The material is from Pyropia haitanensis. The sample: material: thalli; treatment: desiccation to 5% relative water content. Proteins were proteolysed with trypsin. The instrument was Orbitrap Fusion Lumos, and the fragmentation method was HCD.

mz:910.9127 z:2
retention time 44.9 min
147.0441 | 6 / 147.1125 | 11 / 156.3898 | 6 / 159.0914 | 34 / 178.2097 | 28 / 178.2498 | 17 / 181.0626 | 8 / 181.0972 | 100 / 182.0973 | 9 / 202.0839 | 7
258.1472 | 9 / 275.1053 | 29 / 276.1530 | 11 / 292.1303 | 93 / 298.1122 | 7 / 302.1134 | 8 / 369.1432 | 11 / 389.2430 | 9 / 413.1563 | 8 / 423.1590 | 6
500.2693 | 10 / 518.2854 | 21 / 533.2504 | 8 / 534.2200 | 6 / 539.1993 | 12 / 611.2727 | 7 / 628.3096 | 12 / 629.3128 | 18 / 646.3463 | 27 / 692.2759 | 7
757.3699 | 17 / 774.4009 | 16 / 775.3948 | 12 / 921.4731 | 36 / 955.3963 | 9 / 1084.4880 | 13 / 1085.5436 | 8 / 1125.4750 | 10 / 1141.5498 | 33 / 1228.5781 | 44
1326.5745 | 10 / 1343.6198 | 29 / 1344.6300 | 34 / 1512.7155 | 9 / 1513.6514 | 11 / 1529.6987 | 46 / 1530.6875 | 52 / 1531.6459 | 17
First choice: YQWDSGYFQQEIEK [confident]
Formula: C84H113N19O27
Calculated mass: 1819.8053 Da
Precursor mass error: +3.0 ppm
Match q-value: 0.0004
From protein: Photosystem II CP47 reaction center protein (psbB, Q1XDG4)
Protein positions: 273-286
Precursor neutral mass: 1819.811 Da
Stretches of unproven order: Y1-Q2, G6-Y7
Ion assignments:
* 292.1303 = b2
* 1529.6987 = y12
* 1228.5781 = y10
* 921.4731 = y7
* 159.0914 = immonium W
* 1344.6300 = y11 M+1
* 1141.5498 = y9
* 1343.6198 = y11
* 275.1053 = b2-NH3
* 646.3463 = y5
* 518.2854 = y4
* 629.3128 = y5-NH3
* 757.3699 = y6-NH3
* 774.4009 = y6
* 276.1530 = y2
* 147.1125 = y1
* 1326.5745 = y11-NH3
* 500.2693 = y4-H2O
* 258.1472 = y2-H2O
* 389.2430 = y3
* 302.1134 = int. WD